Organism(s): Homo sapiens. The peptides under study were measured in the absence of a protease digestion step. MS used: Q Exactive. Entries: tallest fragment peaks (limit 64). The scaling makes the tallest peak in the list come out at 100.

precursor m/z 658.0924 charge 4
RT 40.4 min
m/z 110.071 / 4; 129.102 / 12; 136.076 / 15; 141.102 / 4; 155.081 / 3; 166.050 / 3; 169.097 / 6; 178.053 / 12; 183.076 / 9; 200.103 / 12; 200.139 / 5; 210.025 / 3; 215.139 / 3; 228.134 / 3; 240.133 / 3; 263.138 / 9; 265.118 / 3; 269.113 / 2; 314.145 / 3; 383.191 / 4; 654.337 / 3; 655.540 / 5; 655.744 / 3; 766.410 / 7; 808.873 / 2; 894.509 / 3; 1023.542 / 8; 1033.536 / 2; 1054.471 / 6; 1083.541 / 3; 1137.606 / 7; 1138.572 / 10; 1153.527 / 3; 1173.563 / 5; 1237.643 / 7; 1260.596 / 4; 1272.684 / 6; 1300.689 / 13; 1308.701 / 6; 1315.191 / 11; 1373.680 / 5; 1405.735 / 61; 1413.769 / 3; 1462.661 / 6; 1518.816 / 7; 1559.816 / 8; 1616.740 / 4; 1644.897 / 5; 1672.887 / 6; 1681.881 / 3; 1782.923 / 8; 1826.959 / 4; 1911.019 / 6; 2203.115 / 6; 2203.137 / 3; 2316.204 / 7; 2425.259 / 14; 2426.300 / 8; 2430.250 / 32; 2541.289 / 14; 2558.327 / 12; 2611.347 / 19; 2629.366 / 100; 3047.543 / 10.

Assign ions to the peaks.
269.113 (y2+), 766.410 (y6+), 894.509 (y7+), 1023.542 (y8+), 1138.572 (y9+), 1237.643 (y10+), 1405.735 (y12+), 1518.816 (y13+), 1681.881 (y14+), 1782.923 (y15+), 1911.019 (y16+), 2203.137 (y18+), 2316.204 (y19+), 2430.250 (y20+), 2558.327 (y21+), 200.103 (b2+), 314.145 (b3+), 2541.289 (y21-NH3+), 183.076 (b2-NH3+), 2629.366 (prec+), 141.102 (int(PA-CO)), 169.097 (int(PA)), 200.139 (int(NL-CO)), 228.134 (int(NL)), 265.118 (int(TY)), 383.191 (int(PAVD)), 136.076 (imm(Y))

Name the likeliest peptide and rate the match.
AQNLYEKTYLPAVDEKLRDLYS
Probability correct: 99%